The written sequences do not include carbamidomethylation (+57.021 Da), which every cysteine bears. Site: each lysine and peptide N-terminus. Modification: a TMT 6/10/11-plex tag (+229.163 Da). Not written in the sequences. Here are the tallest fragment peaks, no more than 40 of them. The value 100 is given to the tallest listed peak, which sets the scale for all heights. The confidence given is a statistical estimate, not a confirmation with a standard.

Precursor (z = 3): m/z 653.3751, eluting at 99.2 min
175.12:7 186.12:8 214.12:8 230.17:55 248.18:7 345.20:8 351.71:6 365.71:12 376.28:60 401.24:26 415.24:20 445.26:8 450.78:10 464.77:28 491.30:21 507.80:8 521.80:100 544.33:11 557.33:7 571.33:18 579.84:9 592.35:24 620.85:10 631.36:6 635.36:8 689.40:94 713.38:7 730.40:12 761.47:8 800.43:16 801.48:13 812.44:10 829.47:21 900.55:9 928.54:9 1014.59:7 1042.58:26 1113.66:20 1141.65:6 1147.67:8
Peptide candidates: {"RSEGAVVNVQPTDK": "99%"}
Modifications: only the fixed ones | Molecular formula: C78[13C]8H146N22[15N]2O27 | Monoisotopic mass: 1957.0998 Da | Error: +1.9 ppm | Cleavages seen: 9 of 13 | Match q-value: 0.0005 | Observed mass: 1957.103 Da | Order taken from the database: R1-A5
Fragment ions:
m/z 186.12: internal VN-CO
m/z 214.12: internal VN
m/z 230.17: cleaved tag
m/z 345.20: y(4)²⁺
m/z 365.71: b(5)²⁺
m/z 376.28: y(1)
m/z 415.24: b(6)²⁺
m/z 464.77: b(7)²⁺
m/z 491.30: y(2)
m/z 521.80: b(8)²⁺
m/z 571.33: b(9)²⁺
m/z 592.35: y(3)
m/z 635.36: b(10)²⁺
m/z 689.40: y(4)
m/z 713.38: b(5)-NH3
m/z 730.40: b(5)
m/z 800.43: y(5)-NH3
m/z 812.44: b(6)-NH3
m/z 829.47: b(6)
m/z 900.55: a(7)
m/z 928.54: b(7)
m/z 1014.59: a(8)
m/z 1042.58: b(8)
m/z 1113.66: a(9)
m/z 1141.65: b(9)

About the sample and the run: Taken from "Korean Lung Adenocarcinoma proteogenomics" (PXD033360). Taxonomy: Homo sapiens. Cleaved with trypsin. Spectra from Q Exactive, fragmentation method HCD.